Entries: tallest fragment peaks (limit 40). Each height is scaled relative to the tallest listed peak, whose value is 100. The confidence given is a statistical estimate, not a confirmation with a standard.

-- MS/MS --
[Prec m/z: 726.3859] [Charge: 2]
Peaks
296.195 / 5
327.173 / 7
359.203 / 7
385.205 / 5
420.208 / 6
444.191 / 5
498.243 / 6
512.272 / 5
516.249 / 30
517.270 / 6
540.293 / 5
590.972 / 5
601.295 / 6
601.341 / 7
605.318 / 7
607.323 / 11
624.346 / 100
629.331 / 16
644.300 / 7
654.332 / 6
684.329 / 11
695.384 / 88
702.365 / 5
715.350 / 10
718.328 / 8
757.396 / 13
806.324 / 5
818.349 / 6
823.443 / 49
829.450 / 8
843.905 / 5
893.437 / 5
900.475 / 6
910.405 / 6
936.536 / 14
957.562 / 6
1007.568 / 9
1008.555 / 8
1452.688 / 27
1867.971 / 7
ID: MAIEALQAPPAPSR
Probability: 90%
Modifications: none
Chemical formula: C63H106N18O19S
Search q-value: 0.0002
Taxon: Homo sapiens
Neutral mass: 1450.757 Da
Residues the ladder does not order: M1-E4, P9-A11, P12-R14
What each peak is: {"359.20": "y3", "624.35": "y6", "695.38": "y7", "823.44": "y8", "936.54": "y9", "1007.57": "y10", "516.25": "b5", "629.33": "b6", "757.40": "b7", "607.32": "y6-NH3", "498.24": "b5-H2O", "601.34": "a6", "385.21": "int. AIEA"}

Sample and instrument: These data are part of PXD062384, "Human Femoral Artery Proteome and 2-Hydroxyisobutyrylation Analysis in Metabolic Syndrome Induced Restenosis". This one is from Homo sapiens. Protease: trypsin. Note that the instrument was timsTOF Pro. Fragment m/z values are singly charged equivalents where a charge could be assigned, and as recorded otherwise.